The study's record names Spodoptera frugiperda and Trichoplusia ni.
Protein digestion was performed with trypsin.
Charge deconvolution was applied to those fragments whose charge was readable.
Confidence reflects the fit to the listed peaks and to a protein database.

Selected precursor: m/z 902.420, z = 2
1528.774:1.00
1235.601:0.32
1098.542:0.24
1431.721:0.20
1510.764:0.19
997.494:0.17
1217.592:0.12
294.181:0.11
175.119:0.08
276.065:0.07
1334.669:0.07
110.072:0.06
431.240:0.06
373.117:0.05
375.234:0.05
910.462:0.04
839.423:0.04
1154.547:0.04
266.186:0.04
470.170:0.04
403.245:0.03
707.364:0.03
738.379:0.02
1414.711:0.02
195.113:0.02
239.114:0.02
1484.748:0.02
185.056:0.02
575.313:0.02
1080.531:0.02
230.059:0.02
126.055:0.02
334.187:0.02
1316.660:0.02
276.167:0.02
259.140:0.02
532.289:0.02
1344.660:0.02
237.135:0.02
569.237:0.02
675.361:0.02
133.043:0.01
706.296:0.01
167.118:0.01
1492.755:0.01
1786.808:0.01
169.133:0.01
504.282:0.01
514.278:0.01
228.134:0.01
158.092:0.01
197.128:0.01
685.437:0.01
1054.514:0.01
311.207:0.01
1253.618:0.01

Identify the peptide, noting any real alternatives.
C[Carbamidomethyl]DPPVHTSATYAEVTR 0.99

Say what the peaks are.
| m/z | ion |
|---|---|
| 1528.774 | y(14) |
| 1235.601 | y(11) |
| 1098.542 | y(10) |
| 1431.721 | y(13) |
| 1510.764 | y(14)-18 |
| 997.494 | y(9) |
| 1217.592 | y(11)-18 |
| 294.181 | PPV internal |
| 175.119 | y(1) |
| 276.065 | b(2) |
| 1334.669 | y(12) |
| 110.072 | imm. H |
| 431.240 | PPVH internal |
| 373.117 | b(3) |
| 375.234 | y(3) |
| 910.462 | y(8) |
| 839.423 | y(7) |
| 470.170 | b(4) |
| 707.364 | y(13)-18^2 |
| 738.379 | y(6) |
| 195.113 | PP internal |
| 239.114 | HT internal |
| 575.313 | y(5) |
| 1080.531 | y(10)-18 |
| 334.187 | PVH internal |
| 1316.660 | y(12)-18 |
| 276.167 | y(2) |
| 259.140 | y(2)-17 |
| 532.289 | PPVHT internal |
| 237.135 | VH internal |
| 569.237 | b(5) |
| 133.043 | a(1) |
| 706.296 | b(6) |
| 167.118 | PP-28 internal |
| 169.133 | PV-28 internal |
| 504.282 | y(4) |
| 158.092 | y(1)-17 |
| 197.128 | PV internal |

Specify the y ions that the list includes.
y1, y2, y3, y4, y5, y6, y7, y8, y9, y10, y11, y12, y13 and y14.

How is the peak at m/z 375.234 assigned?
At m/z 375.234: y(3), corresponding to the last 3 residues (VTR), charge 1+.